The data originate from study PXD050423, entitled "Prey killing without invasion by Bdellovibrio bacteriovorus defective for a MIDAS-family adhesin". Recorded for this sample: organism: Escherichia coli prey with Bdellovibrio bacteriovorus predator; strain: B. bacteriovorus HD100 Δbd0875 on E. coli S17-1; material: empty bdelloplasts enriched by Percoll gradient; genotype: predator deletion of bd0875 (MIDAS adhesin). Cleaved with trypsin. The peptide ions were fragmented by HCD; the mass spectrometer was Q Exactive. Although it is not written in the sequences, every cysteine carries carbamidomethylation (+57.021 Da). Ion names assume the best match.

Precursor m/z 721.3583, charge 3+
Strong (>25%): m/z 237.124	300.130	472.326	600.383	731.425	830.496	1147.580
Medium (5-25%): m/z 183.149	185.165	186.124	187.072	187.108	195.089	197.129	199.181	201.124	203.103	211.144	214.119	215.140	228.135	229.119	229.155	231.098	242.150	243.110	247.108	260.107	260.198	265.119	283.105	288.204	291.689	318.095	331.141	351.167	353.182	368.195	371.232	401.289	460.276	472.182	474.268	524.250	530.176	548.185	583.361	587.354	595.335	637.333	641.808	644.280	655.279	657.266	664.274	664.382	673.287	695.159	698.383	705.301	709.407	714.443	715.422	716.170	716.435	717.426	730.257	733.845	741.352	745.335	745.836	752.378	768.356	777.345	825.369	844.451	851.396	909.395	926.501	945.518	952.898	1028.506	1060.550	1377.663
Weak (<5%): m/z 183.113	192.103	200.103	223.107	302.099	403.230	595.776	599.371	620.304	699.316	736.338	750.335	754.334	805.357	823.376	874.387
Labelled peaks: 731.425 y6; 600.383 y5; 472.326 y4; 1147.580 y10; 830.496 y7; 300.130 b3; 288.204 y2; 1060.550 y9; 945.518 y8; 283.105 b3-NH3; 401.289 y3; 318.095 int SDD; 524.250 b5-NH3; 1377.663 y12; 583.361 y5-NH3; 637.333 b6-NH3
Call: GNQLQLMTESDDVMQALIR
Confidence: 99%
Other possibilities: none found
Modifications: none; Chemical formula: C89H152N26O32S2; Precursor mass error: +1.1 ppm; Cleavages seen: 11 of 18; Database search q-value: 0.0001; Observed mass: 2161.053 Da